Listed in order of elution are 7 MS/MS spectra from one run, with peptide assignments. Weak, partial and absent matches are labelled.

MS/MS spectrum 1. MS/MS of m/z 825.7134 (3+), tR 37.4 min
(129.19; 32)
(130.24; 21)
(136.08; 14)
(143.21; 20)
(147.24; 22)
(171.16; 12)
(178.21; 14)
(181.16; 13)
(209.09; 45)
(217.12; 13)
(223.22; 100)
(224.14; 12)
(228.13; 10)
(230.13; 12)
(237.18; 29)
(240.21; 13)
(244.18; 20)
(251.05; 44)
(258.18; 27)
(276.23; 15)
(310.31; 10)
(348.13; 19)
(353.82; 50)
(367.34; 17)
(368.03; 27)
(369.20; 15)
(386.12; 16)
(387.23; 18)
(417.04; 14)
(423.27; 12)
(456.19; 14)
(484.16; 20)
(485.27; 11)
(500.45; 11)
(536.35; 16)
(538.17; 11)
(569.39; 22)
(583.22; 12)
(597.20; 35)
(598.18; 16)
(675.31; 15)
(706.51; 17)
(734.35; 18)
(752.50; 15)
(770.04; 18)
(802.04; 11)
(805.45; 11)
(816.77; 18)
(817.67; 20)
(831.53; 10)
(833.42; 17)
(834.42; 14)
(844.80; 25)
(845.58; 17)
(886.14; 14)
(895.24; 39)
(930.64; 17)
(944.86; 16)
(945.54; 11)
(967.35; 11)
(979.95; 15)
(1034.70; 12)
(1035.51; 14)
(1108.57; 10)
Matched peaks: y1-H2O+ 129.19; Imm-Y 136.08; y1+ 147.24; a2+ 223.22; b2+ 251.05; y2-H2O+ 258.18; y2+ 276.23; b3-H2O+ 348.13; y3-H2O+ 386.12; y3-NH3+ 387.23; b5+ 597.20; b5+ 13C 598.18; b6+ 734.35; b12++ 752.50; b13++ 816.77; b7+ 833.42; b15++ 895.24; b16++ 944.86; b17++ 979.95
Proposed sequence: HIDC(+57.02)AHVYQNENEVGVAIQEK with a sodium ion in place of a proton (+21.982 Da) (unlocalised), 0.90

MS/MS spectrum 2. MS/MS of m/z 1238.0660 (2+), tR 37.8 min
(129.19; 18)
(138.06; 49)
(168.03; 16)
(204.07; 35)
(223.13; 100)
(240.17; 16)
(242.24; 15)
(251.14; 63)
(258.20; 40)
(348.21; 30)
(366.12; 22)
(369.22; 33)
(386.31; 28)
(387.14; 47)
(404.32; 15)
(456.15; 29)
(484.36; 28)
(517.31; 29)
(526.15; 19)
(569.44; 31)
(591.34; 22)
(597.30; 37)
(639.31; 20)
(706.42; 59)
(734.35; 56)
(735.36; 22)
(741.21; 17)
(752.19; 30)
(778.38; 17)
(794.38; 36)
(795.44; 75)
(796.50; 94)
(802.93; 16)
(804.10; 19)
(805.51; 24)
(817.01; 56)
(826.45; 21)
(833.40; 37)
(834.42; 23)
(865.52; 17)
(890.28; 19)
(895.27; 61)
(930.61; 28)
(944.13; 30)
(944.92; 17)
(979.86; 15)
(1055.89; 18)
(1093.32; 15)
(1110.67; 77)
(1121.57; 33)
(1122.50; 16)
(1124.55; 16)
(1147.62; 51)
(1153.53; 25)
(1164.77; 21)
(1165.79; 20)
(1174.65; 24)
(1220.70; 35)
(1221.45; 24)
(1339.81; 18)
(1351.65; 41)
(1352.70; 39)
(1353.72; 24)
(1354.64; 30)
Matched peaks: y1-H2O+ 129.19; a2+ 223.13; b2+ 251.14; y2-H2O+ 258.20; b3-H2O+ 348.21; b3+ 366.12; y3-H2O+ 386.31; y3+ 404.32; y4+ 517.31; b4+ 526.15; b5+ 597.30; b6+ 734.35; b6+ 13C 735.36; b13++ 817.01; y8-NH3+ 826.45; b7+ 833.40; b7+ 13C 834.42; b9+ 1124.55; y12+ 1351.65; y12+ 13C 1352.70
Proposed sequence: HIDC(+57.02)AHVYQNENEVGVAIQEK, carrying a sodium ion in place of a proton (+21.982 Da) at an undetermined site, 0.90

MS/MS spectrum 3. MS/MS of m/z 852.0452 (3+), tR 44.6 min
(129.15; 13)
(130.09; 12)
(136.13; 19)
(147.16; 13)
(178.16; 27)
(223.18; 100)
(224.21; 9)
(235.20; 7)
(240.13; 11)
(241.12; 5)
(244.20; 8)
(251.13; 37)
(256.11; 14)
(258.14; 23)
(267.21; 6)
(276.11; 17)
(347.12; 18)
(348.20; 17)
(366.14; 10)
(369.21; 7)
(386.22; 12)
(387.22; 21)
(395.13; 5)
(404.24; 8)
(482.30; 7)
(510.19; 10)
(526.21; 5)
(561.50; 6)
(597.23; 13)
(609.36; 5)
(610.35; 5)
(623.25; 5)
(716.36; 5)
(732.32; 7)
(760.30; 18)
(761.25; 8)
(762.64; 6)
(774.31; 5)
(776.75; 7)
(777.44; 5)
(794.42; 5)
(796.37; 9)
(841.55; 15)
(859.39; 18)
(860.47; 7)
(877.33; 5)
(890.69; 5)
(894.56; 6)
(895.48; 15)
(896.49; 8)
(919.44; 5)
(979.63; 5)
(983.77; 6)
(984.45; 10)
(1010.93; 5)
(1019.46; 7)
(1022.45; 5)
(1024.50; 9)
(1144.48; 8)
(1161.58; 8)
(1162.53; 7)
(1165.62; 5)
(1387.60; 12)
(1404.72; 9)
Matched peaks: y1-H2O+ 129.15; Imm-Y 136.13; y1+ 147.16; a2+ 223.18; b2+ 251.13; y2-H2O+ 258.14; y2+ 276.11; b3+ 366.14; y3-H2O+ 386.22; y3-NH3+ 387.22; y3+ 404.24; b4+ 526.21; b5+ 597.23; a6+ 732.32; b6+ 760.30; b6+ 13C 761.25; y7+ 774.31; b13++ 841.55; b7+ 859.39; b7+ 13C 860.47; b15++ 919.44; y16++ 979.63; b17++ 1019.46; b8+ 1022.45; y9+ 1024.50; y10+ 1161.58; y10+ 13C 1162.53; y12-NH3+ 1387.60; y12+ 1404.72
Proposed sequence: HIDC(+57.02)AYVYQNEHEVGEAIQEK with a sodium ion in place of a proton (+21.982 Da); the site is not settled, 0.90

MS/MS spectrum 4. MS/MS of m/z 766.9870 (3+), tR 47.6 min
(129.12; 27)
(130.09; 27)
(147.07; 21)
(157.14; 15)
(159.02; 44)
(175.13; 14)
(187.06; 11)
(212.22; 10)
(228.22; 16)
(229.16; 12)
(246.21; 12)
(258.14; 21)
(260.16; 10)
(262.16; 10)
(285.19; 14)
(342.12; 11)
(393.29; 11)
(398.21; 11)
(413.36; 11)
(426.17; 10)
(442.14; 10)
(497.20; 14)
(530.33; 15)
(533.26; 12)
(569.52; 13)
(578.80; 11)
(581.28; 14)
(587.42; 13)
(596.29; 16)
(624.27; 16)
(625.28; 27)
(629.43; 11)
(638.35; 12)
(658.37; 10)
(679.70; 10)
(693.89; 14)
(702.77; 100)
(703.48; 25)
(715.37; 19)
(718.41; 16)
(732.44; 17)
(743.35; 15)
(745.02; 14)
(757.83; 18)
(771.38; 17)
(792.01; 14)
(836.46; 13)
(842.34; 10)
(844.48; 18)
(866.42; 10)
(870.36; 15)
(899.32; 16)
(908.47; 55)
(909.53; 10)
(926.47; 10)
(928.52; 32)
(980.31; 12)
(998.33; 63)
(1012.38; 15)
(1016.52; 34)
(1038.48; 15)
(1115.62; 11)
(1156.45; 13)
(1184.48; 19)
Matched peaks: a2+ or y1-H2O+ 129.12; y1-NH3+ 130.09; y1+ 147.07; b2+ 157.14; Imm-W 159.02; y2-H2O+ 228.22; y2+ 246.21; b3+ 258.14; y3+ 393.29; y4+ 530.33; y5+ 587.42; y6+ 658.37; y7+ 715.37; y8+ 844.48; y16-H2O++ 908.47; b9-H2O+ 980.31; b9+ 998.33; y10+ 1016.52; y11+ 1115.62; b10+ 1184.48
Proposed sequence: VGTGEPC(+57.02)C(+57.02)DWVGDEGAGHFVK and a sodium ion in place of a proton (+21.982 Da), position not fixed by the fragments, 0.90

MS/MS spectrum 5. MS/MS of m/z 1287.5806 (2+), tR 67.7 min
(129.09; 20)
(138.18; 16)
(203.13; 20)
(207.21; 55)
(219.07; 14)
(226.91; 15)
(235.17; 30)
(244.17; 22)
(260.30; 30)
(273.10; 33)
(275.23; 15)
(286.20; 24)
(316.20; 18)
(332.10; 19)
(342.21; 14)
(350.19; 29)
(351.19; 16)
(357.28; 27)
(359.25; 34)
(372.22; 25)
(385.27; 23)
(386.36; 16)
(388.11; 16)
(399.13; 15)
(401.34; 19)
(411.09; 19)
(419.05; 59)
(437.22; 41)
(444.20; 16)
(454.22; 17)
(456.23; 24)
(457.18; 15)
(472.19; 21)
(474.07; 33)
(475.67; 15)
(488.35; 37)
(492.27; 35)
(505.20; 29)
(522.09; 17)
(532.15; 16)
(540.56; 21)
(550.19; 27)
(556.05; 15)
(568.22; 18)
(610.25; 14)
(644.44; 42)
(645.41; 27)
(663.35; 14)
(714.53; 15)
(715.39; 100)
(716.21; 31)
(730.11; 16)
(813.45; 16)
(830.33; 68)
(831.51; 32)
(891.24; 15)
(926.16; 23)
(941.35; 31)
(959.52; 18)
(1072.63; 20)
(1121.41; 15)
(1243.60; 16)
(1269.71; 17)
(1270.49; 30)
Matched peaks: y1-H2O+ 129.09; a2+ 207.21; b2+ 235.17; y2+ 260.30; b3-H2O+ 332.10; b3+ 350.19; y3+ 359.25; b4+ 437.22; y4+ 488.35; b5-H2O+ 550.19; b5+ 568.22; y6+ 644.44; b6-H2O+ 663.35; y7+ 715.39; y7+ 13C 716.21; y8-NH3+ 813.45; y8+ 830.33; y8+ 13C 831.51; y9+ 959.52; y10+ 1072.63
Proposed sequence: SFDSMISTNC(+57.02)TEELEN(+0.98)AGVEVLK, 0.98

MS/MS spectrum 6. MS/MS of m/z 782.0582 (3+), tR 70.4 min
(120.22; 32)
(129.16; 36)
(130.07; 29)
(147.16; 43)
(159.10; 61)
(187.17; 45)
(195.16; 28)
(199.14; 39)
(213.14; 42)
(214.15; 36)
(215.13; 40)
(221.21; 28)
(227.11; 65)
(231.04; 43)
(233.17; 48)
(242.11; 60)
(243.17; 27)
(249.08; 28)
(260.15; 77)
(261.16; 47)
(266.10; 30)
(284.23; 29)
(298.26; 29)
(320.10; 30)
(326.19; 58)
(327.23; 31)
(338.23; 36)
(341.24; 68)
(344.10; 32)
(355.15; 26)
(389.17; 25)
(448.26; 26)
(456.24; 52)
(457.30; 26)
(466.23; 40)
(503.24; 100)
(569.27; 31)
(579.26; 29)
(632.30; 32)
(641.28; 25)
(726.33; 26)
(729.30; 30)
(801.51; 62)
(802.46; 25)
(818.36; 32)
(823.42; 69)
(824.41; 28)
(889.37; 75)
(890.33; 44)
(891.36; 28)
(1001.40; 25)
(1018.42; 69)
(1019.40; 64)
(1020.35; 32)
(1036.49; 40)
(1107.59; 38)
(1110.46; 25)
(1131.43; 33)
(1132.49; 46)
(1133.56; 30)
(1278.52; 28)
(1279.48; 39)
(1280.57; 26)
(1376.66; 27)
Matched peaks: Imm-F 120.22; y1-H2O+ 129.16; y1+ 147.16; y3++ 195.16; y2-H2O+ 242.11; y2+ 260.15; b3-H2O+ 320.10; b3+ 338.23; y3+ 389.17; b4-H2O+ 448.26; b4+ 466.23; b5+ 579.26; y6+ or b6+ 726.33; y7+ 823.42; y7+ 13C 824.41; y11+ 1279.48; y11+ 13C 1280.57; y12+ 1376.66
Proposed sequence: EAHQLFLEPEVLDPESVELK with a sodium ion in place of a proton (+21.982 Da) (unlocalised), 0.90

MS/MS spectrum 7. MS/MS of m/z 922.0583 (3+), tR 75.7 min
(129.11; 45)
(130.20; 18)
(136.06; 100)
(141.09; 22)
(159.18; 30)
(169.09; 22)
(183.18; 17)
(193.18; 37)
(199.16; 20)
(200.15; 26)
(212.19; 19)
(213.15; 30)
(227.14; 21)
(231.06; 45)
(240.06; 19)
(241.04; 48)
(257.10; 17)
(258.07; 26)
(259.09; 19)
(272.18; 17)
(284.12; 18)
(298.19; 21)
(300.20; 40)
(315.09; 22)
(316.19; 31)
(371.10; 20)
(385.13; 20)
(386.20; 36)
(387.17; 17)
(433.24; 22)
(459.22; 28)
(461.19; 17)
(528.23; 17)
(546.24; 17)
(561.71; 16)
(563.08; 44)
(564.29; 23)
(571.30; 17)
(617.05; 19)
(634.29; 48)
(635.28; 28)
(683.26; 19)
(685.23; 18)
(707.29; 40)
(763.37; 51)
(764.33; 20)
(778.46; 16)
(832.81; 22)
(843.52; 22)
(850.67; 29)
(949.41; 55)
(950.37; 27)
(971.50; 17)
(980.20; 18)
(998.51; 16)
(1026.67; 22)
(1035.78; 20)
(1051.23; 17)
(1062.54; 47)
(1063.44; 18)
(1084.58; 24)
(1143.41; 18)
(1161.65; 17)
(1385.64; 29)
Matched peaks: none
Proposed sequence: not identified

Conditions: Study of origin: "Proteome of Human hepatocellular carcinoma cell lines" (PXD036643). Sample: Homo sapiens. The proteins underwent trypsin digestion. Recorded with HCD fragmentation (instrument: Q Exactive HF). Fragment tolerance: 0.5 m/z.